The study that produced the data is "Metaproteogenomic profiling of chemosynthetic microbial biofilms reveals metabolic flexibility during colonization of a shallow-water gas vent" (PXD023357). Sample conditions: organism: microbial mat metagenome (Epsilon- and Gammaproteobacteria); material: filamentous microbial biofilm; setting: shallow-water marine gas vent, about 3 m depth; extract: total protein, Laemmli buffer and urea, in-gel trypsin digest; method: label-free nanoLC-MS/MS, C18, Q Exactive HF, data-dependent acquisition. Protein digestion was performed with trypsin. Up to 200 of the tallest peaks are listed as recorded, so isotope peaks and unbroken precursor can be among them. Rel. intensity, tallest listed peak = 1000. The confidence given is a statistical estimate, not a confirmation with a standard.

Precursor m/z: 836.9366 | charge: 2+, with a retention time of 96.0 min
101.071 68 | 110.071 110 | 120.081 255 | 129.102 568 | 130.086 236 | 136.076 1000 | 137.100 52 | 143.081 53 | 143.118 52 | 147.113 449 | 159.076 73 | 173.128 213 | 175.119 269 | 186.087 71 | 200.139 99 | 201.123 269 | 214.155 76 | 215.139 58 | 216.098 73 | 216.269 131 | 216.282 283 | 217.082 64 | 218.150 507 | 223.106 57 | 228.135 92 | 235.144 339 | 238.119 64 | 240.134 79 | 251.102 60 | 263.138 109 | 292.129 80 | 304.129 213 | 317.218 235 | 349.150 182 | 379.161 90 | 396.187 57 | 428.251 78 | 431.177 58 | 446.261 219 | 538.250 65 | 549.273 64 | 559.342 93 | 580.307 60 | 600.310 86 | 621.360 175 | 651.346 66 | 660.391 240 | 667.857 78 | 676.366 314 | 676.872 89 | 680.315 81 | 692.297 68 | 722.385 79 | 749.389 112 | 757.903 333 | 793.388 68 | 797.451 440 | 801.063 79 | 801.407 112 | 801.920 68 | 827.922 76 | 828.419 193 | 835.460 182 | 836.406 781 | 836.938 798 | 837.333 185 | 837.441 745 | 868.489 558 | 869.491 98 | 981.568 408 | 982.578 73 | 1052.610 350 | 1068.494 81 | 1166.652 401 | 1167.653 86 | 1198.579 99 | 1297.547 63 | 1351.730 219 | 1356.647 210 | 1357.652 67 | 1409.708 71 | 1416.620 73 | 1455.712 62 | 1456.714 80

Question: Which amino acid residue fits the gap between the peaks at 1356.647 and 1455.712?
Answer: The peaks are 99.065 apart, matching valine (V) with residue mass 99.068.

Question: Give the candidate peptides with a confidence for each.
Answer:
* ASYGQNALAHTLEVAK	99%

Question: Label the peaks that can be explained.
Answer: 147.113 y1, 218.150 y2, 317.218 y3, 446.261 y4, 559.342 y5, 660.391 y6, 797.451 y7, 868.489 y8, 981.568 y9, 1052.610 y10, 1166.652 y11, 1351.730 y13, 676.366 y13^2, 757.903 y14^2, 801.407 y15^2, 159.076 b2, 379.161 b4, 692.297 b7, 1356.647 b13, 1455.712 b14, 129.102 y1-H2O, 130.086 y1-NH3, 200.139 y2-H2O, 201.123 y2-NH3, 428.251 y4-H2O, 667.857 y13-NH3^2, 749.389 y14-NH3^2, 304.129 b3-H2O, 827.922 precursor-H2O^2, 828.419 precursor-NH3^2, 836.938 precursor^2, 186.087 internal GQ, 215.139 internal TL, 223.106 internal SY-CO, 251.102 internal SY, 349.150 internal YGQ, 101.071 immonium Q, 110.071 immonium H, 136.076 immonium Y, 676.872 y13^2 iso1, 837.441 precursor^2 iso1, 869.491 y8 iso1, 982.578 y9 iso1, 1167.653 y11 iso1, 1357.652 b13 iso1, 1456.714 b14 iso1

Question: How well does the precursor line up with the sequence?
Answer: Calc. m/z 836.9363, error +0.4 ppm.

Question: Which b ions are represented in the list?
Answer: b2, b4, b7, b13 and b14.